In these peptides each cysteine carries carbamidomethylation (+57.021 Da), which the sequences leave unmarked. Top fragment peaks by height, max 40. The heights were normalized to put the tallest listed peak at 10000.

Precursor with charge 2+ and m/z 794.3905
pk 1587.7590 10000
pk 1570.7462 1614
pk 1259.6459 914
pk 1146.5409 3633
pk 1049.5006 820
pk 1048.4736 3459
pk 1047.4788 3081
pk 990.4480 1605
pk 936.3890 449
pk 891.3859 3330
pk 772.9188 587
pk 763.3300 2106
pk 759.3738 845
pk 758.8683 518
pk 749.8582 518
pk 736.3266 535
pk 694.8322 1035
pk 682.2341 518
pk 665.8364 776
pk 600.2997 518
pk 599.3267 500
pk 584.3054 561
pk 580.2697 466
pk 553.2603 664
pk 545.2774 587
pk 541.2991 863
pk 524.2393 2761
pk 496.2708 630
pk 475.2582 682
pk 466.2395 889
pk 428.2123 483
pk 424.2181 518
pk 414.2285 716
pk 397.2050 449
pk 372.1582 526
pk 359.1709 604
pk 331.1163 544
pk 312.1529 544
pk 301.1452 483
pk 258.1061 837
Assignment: AEGALVGVQCHYQR (almost certain, 99%)
Mods: only the fixed ones
Formula: C67H106N22O21S
Theoretical neutral mass: 1586.7624 Da
Precursor mass error: +2.6 ppm
Matched intensity: 73%
Measured neutral mass: 1586.766 Da
Residues whose order the peaks leave open: E2-G3, C10-H11, Y12-R14
Fragment assignments:
- b3, 258.1061
- b5-H2O, 424.2181
- y3, 466.2395
- y8(2+), 524.2393
- b6, 541.2991
- b11-NH3(2+), 553.2603
- y11(2+), 665.8364
- y13-H2O(2+), 749.8582
- y13(2+), 758.8683
- y13(2+) iso1, 759.3738
- y5, 763.3300
- y6, 891.3859
- y7, 990.4480
- y8, 1047.4788
- y8 iso1, 1048.4736
- y9, 1146.5409
- y10, 1259.6459
- p, 1587.7590

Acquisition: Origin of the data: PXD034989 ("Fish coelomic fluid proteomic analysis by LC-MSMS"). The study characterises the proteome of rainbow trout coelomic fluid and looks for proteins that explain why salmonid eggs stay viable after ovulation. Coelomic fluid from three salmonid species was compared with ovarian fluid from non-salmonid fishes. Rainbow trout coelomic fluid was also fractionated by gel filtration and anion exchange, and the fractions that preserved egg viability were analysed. Enzyme: trypsin. Measured on timsTOF Pro.